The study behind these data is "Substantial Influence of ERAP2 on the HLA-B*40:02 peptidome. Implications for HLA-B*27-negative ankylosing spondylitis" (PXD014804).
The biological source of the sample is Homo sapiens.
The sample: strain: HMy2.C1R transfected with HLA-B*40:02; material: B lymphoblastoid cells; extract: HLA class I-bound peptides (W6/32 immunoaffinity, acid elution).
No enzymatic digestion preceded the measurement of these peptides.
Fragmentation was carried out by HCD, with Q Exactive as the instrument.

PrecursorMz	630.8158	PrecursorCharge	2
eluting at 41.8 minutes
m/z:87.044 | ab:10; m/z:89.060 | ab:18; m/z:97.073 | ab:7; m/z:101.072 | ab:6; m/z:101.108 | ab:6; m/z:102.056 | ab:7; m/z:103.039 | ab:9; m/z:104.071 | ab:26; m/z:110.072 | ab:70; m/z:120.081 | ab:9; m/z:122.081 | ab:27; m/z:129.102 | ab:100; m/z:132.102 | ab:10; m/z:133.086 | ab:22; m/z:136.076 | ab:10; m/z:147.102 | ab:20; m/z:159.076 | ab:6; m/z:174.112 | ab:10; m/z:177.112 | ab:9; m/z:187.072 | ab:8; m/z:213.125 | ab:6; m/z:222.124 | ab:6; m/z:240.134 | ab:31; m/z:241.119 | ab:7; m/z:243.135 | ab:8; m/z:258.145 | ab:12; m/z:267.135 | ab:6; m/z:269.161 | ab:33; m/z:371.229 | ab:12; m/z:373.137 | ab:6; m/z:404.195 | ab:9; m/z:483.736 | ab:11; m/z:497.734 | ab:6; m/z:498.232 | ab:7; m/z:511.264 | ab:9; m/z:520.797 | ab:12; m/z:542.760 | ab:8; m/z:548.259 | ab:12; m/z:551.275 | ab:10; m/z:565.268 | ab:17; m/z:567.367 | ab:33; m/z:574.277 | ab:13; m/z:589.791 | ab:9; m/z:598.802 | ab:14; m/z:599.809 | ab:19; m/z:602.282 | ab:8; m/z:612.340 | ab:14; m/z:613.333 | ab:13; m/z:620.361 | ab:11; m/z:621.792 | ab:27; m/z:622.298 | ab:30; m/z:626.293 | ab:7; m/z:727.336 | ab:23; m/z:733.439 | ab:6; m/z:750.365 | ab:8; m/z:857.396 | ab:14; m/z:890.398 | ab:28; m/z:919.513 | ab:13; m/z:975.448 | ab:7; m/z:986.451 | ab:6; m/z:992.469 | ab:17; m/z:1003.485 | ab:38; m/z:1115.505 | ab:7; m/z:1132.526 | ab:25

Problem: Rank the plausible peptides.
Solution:
- KELYTDNQHL - 99%

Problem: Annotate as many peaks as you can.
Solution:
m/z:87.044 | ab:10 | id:?; m/z:89.060 | ab:18 | id:?; m/z:97.073 | ab:7 | id:?; m/z:101.072 | ab:6 | id:immonium Q; m/z:101.108 | ab:6 | id:a1; m/z:102.056 | ab:7 | id:immonium E; m/z:103.039 | ab:9 | id:?; m/z:104.071 | ab:26 | id:?; m/z:110.072 | ab:70 | id:immonium H; m/z:120.081 | ab:9 | id:?; m/z:122.081 | ab:27 | id:?; m/z:129.102 | ab:100 | id:?; m/z:132.102 | ab:10 | id:y1; m/z:133.086 | ab:22 | id:?; m/z:136.076 | ab:10 | id:immonium Y; m/z:147.102 | ab:20 | id:?; m/z:159.076 | ab:6 | id:?; m/z:174.112 | ab:10 | id:?; m/z:177.112 | ab:9 | id:?; m/z:187.072 | ab:8 | id:?; m/z:213.125 | ab:6 | id:?; m/z:222.124 | ab:6 | id:?; m/z:240.134 | ab:31 | id:b2-H2O; m/z:241.119 | ab:7 | id:b2-NH3; m/z:243.135 | ab:8 | id:int(EL); m/z:258.145 | ab:12 | id:b2; m/z:267.135 | ab:6 | id:?; m/z:269.161 | ab:33 | id:y2; m/z:371.229 | ab:12 | id:b3; m/z:373.137 | ab:6 | id:?; m/z:404.195 | ab:9 | id:?; m/z:483.736 | ab:11 | id:?; m/z:497.734 | ab:6 | id:?; m/z:498.232 | ab:7 | id:?; m/z:511.264 | ab:9 | id:y4; m/z:520.797 | ab:12 | id:?; m/z:542.760 | ab:8 | id:?; m/z:548.259 | ab:12 | id:?; m/z:551.275 | ab:10 | id:?; m/z:565.268 | ab:17 | id:b9++; m/z:567.367 | ab:33 | id:?; m/z:574.277 | ab:13 | id:?; m/z:589.791 | ab:9 | id:?; m/z:598.802 | ab:14 | id:?; m/z:599.809 | ab:19 | id:?; m/z:602.282 | ab:8 | id:?; m/z:612.340 | ab:14 | id:?; m/z:613.333 | ab:13 | id:?; m/z:620.361 | ab:11 | id:?; m/z:621.792 | ab:27 | id:?; m/z:622.298 | ab:30 | id:precursor-NH3++; m/z:626.293 | ab:7 | id:y5; m/z:727.336 | ab:23 | id:y6; m/z:733.439 | ab:6 | id:?; m/z:750.365 | ab:8 | id:b6; m/z:857.396 | ab:14 | id:?; m/z:890.398 | ab:28 | id:y7; m/z:919.513 | ab:13 | id:?; m/z:975.448 | ab:7 | id:b8-NH3; m/z:986.451 | ab:6 | id:y8-NH3; m/z:992.469 | ab:17 | id:b8; m/z:1003.485 | ab:38 | id:y8; m/z:1115.505 | ab:7 | id:y9-NH3; m/z:1132.526 | ab:25 | id:y9

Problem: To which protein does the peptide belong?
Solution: CDK5 regulatory subunit-associated protein 2 (CDK5RAP2, Q96SN8), residues 665 to 674.

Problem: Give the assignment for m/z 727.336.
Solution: The peak at m/z 727.336 belongs to y6, i.e. the last 6 residues (TDNQHL), charge 1+.

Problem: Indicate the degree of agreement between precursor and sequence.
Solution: theoretical_mz=630.8146; error=+1.9 ppm.